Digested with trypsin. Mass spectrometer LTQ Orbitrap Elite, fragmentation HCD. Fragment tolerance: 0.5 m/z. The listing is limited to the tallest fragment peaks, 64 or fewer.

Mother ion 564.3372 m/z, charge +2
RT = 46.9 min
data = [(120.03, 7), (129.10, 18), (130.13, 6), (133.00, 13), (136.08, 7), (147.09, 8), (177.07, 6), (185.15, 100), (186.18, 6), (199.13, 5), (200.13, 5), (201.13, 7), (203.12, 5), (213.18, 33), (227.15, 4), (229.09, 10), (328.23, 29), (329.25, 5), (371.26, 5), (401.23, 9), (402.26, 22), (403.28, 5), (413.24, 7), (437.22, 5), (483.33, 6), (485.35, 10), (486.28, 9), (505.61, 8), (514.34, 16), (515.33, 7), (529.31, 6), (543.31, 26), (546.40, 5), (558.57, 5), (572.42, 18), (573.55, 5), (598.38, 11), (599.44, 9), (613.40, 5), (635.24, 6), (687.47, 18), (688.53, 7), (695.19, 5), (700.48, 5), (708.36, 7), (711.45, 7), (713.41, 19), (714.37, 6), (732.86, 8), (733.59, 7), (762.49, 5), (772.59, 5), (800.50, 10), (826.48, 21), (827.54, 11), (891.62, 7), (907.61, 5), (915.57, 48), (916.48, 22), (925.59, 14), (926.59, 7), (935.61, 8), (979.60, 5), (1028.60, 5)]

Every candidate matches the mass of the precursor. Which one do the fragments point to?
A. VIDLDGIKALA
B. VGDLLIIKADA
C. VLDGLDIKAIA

VIDLDGIKALA, candidate A. Matching the b and y ions to the spectrum gives 14 for A, 3 for B and 12 for C.

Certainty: 99%
Fragment ions:
185.15  a2 or y2-H2O
203.12  y2
213.18  b2
328.23  b3
402.26  y4
403.28  y4 13C
413.24  a4
572.42  y6
573.55  y6 13C
613.40  b6
687.47  y7
688.53  y7 13C
708.36  b7-H2O
800.50  y8
907.61  b9-H2O
915.57  y9
916.48  y9 13C
925.59  b9
926.59  b9 13C
1028.60  y10